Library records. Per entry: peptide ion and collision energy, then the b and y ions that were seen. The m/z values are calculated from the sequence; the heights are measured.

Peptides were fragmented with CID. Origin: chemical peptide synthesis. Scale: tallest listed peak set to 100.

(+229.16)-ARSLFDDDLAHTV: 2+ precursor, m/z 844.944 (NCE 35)
301.207(8) b1
356.193(8) y3
443.201(3) y8++
457.308(7) b2
460.264(3) b6++
517.777(7) b7++
540.314(15) y5
544.340(14) b3
575.291(15) b8++
631.833(8) b9++
655.341(14) y6
657.424(17) b4
667.351(25) b10++
735.881(100) b11++
770.368(24) y7
786.404(66) b12++
804.493(31) b5
919.520(51) b6
1032.463(2) y9
1034.547(36) b7
1149.574(49) b8
1262.658(14) b9
1333.695(46) b10

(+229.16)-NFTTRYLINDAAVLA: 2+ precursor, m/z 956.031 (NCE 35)
559.309(6) y6
619.858(2) b8++
676.880(2) b9++
734.393(48) b10++
769.912(14) b11++
805.430(88) b12++
849.478(2) b5
854.965(100) b13++
911.507(28) b14++
1125.625(3) b7
1238.709(4) b8
1538.816(1) b11
1609.854(2) b12
1708.922(1) b13

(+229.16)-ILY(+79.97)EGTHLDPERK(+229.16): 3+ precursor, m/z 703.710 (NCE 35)
266.692(7) y2++
331.213(1) y3++
343.254(6) b1
376.276(15) y1
379.740(100) y4++
437.253(4) y5++
456.338(2) b2
532.377(2) y2
562.325(6) y7++
612.849(3) y8++
618.815(3) b8++
641.359(19) y9++
661.419(2) y3
676.328(4) b9++
758.472(7) y4
789.376(2) b11++
827.395(4) y11++
828.411(10) b4
867.427(4) b12++
873.499(1) y5
883.937(9) y12++
885.432(5) b5
1123.642(1) y7
1236.623(2) b8
1351.650(18) b9

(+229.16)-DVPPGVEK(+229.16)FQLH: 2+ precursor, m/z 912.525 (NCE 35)
345.197(39) b1
444.266(40) b2
541.318(18) b3
565.332(5) y7++
593.843(5) y8++
638.371(3) b4
640.884(6) b8++
642.369(15) y9++
690.896(49) y10++
695.393(1) b5
740.430(5) y11++
778.448(68) b10++
794.461(15) b6
834.990(100) b11++
901.546(14) y5
923.504(6) b7
1030.588(24) y6
1129.657(11) y7
1186.678(20) y8
1283.731(18) y9
1380.784(51) y10
1479.852(16) y11
1668.973(17) b11

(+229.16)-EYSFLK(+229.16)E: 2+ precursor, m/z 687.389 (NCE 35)
359.213(29) b1
505.318(25) y2
508.287(2) y6++
522.276(22) b2
609.308(28) b3
613.863(100) b6++
618.402(20) y3
756.377(17) b4
765.471(17) y4
852.503(31) y5
869.461(23) b5
1015.566(43) y6

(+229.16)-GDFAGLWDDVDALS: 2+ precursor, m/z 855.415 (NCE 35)
405.198(6) y4
549.287(11) b3
620.324(17) b4
677.346(6) b5
734.320(11) y7
790.430(100) b6
920.400(22) y8
976.509(61) b7
1090.505(6) y10
1091.536(17) b8
1206.563(17) b9
1305.631(33) b10
1420.658(17) b11
1491.695(33) b12

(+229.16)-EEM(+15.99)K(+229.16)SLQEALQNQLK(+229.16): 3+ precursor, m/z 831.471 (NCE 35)
376.276(60) y1
488.255(20) b2
489.360(60) y2
617.418(40) y3
660.865(40) b7++
725.387(40) b8++
731.461(100) y4
760.905(100) b9++
817.447(100) b10++
859.520(60) y5
881.477(100) b11++
938.498(60) b12++
972.604(40) y6
1003.079(100) y13++
1043.641(40) y7
1059.069(100) b14++

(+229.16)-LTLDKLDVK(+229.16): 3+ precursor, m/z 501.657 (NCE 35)
343.254(4) b1
352.231(5) y4++
376.276(71) y1
400.758(17) b5++
416.279(22) y5++
444.302(8) b2
457.300(70) b6++
473.792(24) y6++
475.344(78) y2
514.813(26) b7++
530.334(1) y7++
557.386(23) b3
564.347(25) b8++
580.858(3) y8++
590.371(100) y3
672.413(49) b4
703.455(32) y4
800.508(27) b5

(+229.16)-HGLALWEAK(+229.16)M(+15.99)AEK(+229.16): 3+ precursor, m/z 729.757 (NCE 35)
376.276(67) y1
576.355(67) y3
608.372(67) b4
721.456(67) b5
825.968(33) y10++
906.498(33) b12++
907.535(33) b6
911.021(100) y12++

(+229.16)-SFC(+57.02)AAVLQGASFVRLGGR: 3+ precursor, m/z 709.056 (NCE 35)
232.140(2) y2
289.162(5) y3
317.202(14) b1
329.211(2) y6++
402.246(26) y4
446.262(10) y8++
464.271(12) b2
481.780(5) y9++
510.291(17) y10++
558.347(7) y5
574.320(10) y11++
624.301(19) b3
630.862(50) y12++
657.415(14) y6
680.396(67) y13++
695.338(62) b4
715.915(2) y14++
751.434(19) y15++
766.376(100) b5
804.484(7) y7
831.449(45) y16++
862.461(52) b14++
865.444(100) b6
891.516(29) y8
904.983(33) y17++
919.003(12) b15++
947.514(17) b16++
962.553(10) y9
976.025(55) b17++
978.528(45) b7
1019.574(12) y10
1106.587(7) b8
1147.633(5) y11
1234.645(5) b10
1260.717(12) y12

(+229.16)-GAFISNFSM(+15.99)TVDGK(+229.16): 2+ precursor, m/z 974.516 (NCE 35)
287.192(2) b1
358.229(9) b2
376.276(9) y1
433.297(100) y2
505.297(24) b3
548.324(17) y3
618.381(23) b4
647.393(6) y4
705.413(10) b5
722.371(2) y11++
748.440(10) y5
819.456(14) b6
831.424(7) y13++
895.476(7) y6
966.525(7) b7
982.508(3) y7
1053.557(9) b8
1129.576(6) y8
1200.592(4) b9
1243.619(7) y9
1301.640(3) b10
1330.651(17) y10
1400.708(3) b11
1443.735(6) y11
1515.735(41) b12
1572.757(4) b13
1590.803(4) y12

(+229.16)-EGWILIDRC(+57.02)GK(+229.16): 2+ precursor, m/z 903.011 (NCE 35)
359.213(10) b1
376.276(10) y1
416.234(7) b2
433.297(5) y2
489.274(8) y6++
545.816(3) y7++
593.328(11) y3
602.314(28) b3
606.851(3) b8++
686.866(3) b9++
695.397(3) y9++
715.398(44) b4
723.908(75) y10++
749.429(100) y4
828.482(26) b5
864.456(23) y5
941.566(18) b6
977.540(12) y6
1056.593(82) b7
1090.624(24) y7
1203.708(13) y8
1212.694(5) b8
1389.787(3) y9
1429.746(6) b10
1446.809(13) y10

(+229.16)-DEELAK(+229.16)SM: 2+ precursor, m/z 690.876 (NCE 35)
345.197(34) b1
474.240(34) b2
572.834(100) b6++
594.348(34) y3
603.282(40) b3
616.350(41) b7++
665.385(25) y4
716.366(26) b4
778.469(40) y5
787.404(25) b5
907.512(34) y6
1036.555(33) y7

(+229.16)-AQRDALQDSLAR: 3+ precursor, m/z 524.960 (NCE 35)
175.119(10) y1
246.156(3) y2
293.187(5) b3++
301.207(4) b1
350.701(34) b4++
359.240(2) y3
386.219(4) b5++
429.266(10) b2
442.761(6) b6++
446.272(76) y4
506.790(10) b7++
561.299(16) y5
564.304(100) b8++
572.807(3) y10++
585.367(1) b3
607.820(33) b9++
636.836(1) y11++
664.362(25) b10++
689.358(17) y6
699.881(36) b11++
700.394(30) b4
802.442(6) y7
873.479(11) y8
884.515(1) b6
988.506(2) y9